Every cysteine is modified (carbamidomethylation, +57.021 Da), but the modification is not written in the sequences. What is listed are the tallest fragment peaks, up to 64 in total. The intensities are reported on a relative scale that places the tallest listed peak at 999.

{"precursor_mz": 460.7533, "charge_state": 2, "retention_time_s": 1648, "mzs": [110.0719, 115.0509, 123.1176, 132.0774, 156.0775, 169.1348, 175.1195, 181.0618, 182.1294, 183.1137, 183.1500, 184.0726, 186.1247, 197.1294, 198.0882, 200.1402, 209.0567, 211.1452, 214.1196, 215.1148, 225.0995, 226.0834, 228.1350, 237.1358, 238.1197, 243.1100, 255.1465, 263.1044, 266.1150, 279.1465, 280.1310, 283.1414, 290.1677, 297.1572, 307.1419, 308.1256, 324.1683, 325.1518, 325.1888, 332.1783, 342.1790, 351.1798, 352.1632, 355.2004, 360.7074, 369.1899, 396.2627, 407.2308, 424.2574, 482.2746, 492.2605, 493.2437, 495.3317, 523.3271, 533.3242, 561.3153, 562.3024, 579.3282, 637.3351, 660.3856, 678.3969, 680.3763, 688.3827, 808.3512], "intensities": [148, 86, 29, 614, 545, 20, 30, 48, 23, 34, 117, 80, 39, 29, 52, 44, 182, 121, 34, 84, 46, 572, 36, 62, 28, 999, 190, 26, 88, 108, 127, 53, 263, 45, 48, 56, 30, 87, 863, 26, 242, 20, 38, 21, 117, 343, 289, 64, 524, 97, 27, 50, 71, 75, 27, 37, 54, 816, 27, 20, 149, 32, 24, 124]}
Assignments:
156.0775 → y1 +H
255.1465 → y2 +V
369.1899 → y3 +N
482.2746 → y4 +I
579.3282 → y5 +P
290.1677 → y5++
678.3969 → y6 +V
243.1100 → b2 +NQ
342.1790 → b3 +V
237.1358 → y2-H2O
351.1798 → y3-H2O
352.1632 → y3-NH3
562.3024 → y5-NH3
225.0995 → b2-H2O
226.0834 → b2-NH3
324.1683 → b3-H2O
325.1518 → b3-NH3
215.1148 → a2
169.1348 → internal VP-CO
183.1500 → internal PI-CO
186.1247 → internal NV-CO
197.1294 → internal VP
200.1402 → internal QV-CO
211.1452 → internal PI
214.1196 → internal NV
228.1350 → internal QV
325.1888 → internal QVP
424.2574 → internal VPIN
110.0719 → Imm-H
What it could be:
1) NQVPINVH	confident, 99%
Modified residues: none | Monoisotopic mass: 919.4876 Da | Mass error: +4.9 ppm | Share of listed intensity explained: 70% | Bond coverage: 6 of 7 | Taxon: Homo sapiens | Order taken from the database: N1-Q2

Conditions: Sample organism: Homo sapiens. Precursor fragmentation: HCD.